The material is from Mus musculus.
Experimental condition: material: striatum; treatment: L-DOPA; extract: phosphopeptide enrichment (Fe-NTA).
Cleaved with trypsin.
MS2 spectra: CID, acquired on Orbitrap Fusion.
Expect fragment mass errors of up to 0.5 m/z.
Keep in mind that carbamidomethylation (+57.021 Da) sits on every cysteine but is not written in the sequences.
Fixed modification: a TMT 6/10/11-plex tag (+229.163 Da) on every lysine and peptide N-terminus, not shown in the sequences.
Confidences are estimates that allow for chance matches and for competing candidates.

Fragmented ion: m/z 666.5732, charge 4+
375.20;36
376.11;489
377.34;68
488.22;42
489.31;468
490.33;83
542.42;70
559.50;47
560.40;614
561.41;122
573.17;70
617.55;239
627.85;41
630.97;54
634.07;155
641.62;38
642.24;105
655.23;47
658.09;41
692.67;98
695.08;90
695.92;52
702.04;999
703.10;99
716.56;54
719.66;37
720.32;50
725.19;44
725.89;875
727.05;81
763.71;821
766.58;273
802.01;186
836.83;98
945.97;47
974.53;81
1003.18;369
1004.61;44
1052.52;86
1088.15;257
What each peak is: y1 (376.11), y2 (489.31), y3 (560.40), y5 (716.56), b11++ (702.04), b12++ (766.58), b13++ (802.01), b17++ (945.97), b19++ (1003.18), b20++ (1052.52), b21++ (1088.15), y3-H2O (542.42), b10-H3PO4++ (617.55), b11-H2O++ (692.67), b14-NH3++ or b14-H2O++ (836.83), y9 or b18++ (974.53), p-H3PO4++++ (642.24), y2 13C (490.33), y3 13C (561.41)
Call: NHPGSDTS(+79.97)PEAEASSGGGGVALK 80%; alternatively NHPGSDT(+79.97)SPEAEASSGGGGVALK 10%
Species: Mus musculus